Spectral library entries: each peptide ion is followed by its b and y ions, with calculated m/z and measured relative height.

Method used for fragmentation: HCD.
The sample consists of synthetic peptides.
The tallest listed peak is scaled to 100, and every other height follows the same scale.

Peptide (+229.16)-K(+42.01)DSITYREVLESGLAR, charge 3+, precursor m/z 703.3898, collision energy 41
973.531   23 <y9>
875.465   25 <b13^2>
844.489   25 <y8>
816.466   23 <b5>
803.438   12 <b11^2>
797.433   30 <y14^2>
745.420   43 <y7>
738.917   15 <b10^2>
715.419   38 <b4>
697.375   14 <y12^2>
682.375   21 <b9^2>
632.336   24 <y6>
602.335   37 <b3>
568.319   9 <b7^2>
515.303   49 <b2>
503.294   44 <y5>
416.262   9 <y4>
400.276   21 <b1>
246.156   15 <y2>
175.119   100 <y1>

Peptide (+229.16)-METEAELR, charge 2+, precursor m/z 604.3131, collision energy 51
920.423   2 <b6>
847.416   2 <y7>
791.381   11 <b5>
720.344   56 <b4>
718.373   5 <y6>
617.325   3 <y5>
591.301   35 <b3>
490.253   50 <b2>
488.283   12 <y4>
417.246   2 <y3>
361.211   31 <b1>
288.203   61 <y2>
175.119   100 <y1>

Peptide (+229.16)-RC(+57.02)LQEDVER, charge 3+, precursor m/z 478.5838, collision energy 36
1048.473   4 <y8>
1031.514   5 <b6>
888.442   5 <y7>
775.358   9 <y6>
659.386   4 <b3>
647.299   21 <y5>
630.316   21 <b8^2>
565.795   13 <b7^2>
518.257   18 <y4>
516.261   100 <b6^2>
458.747   8 <b5^2>
403.230   32 <y3>
394.226   6 <b4^2>
386.271   4 <b1>
330.197   3 <b3^2>
304.162   7 <y2>
273.655   6 <b2^2>
193.639   5 <b1^2>
175.119   42 <y1>

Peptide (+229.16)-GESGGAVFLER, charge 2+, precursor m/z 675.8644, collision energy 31
1176.610   75 <b10>
1064.537   12 <y10>
1047.567   38 <b9>
935.495   48 <y9>
934.483   67 <b8>
848.462   18 <y8>
791.441   5 <y7>
787.415   92 <b7>
688.346   48 <b6>
663.382   5 <y5>
617.309   10 <b5>
564.314   8 <y4>
503.266   5 <b3>
417.246   10 <y3>
416.234   35 <b2>
304.162   5 <y2>
287.192   12 <b1>
175.119   100 <y1>